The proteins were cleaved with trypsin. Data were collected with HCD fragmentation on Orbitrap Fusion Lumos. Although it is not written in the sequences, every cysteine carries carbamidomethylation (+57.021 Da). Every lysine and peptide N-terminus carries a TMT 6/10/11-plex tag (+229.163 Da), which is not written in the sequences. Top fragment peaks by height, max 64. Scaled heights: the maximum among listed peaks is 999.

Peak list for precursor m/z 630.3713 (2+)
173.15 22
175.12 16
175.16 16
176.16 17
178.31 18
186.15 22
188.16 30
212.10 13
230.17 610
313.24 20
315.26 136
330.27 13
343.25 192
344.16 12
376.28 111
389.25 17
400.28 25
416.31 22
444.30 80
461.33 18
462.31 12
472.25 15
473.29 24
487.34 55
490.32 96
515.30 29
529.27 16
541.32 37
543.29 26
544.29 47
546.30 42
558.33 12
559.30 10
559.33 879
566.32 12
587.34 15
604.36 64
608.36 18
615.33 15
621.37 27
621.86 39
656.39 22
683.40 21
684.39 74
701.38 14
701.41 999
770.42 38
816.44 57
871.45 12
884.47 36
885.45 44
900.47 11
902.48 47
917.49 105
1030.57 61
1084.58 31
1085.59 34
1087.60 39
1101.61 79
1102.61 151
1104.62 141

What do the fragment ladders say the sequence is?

Given a precursor m/z of 630.3713 and a charge of 2+, the neutral mass equals 1258.728 Da.

From a start of water plus a proton (19.018), the y ions read from the C-terminal end:
y1 376.28: +357.26 = K(+229.16)
y2 490.32: +114.04 = N
y3 604.36: +114.04 = N
y4 701.41: +97.05 = P
y5 816.44: +115.03 = D
y6 917.49: +101.05 = T
Last y ion to MH+: 342.25 = L/I with the terminal +229.16

Here is the b series, read from the N-terminus and starting from a proton (1.007):
b1 343.25: +342.24 = L/I with the terminal +229.16
b2 444.30: +101.05 = T
b3 559.33: +115.03 = D
b5 770.42: +211.09 = a gap, perhaps N + P
b6 884.47: +114.05 = N
(MH+ - H2O) less the final b ion: 357.25 = K(+229.16)

The matched sequence, LTDPNNK, has a theoretical mass of 1258.729 Da. The steps do not tell L from I, so the letters chosen there are not shown by the ladders.

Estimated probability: 0.99
Peaks accounted for:
| m/z | ion |
|---|---|
| 212.10 | PN internal |
| 230.17 | cleaved tag |
| 315.26 | a1 |
| 343.25 | b1 |
| 376.28 | y1 |
| 416.31 | a2 |
| 444.30 | b2 |
| 473.29 | y2-NH3 |
| 490.32 | y2 |
| 541.32 | b3-H2O |
| 559.33 | b3 |
| 587.34 | y3-NH3 |
| 604.36 | y3 |
| 621.37 | precursor-H2O^2 |
| 621.86 | precursor-NH3^2 |
| 683.40 | y4-H2O |
| 684.39 | y4-NH3 |
| 701.41 | y4 |
| 770.42 | b5 |
| 816.44 | y5 |
| 884.47 | b6 |
| 900.47 | y6-NH3 |
| 917.49 | y6 |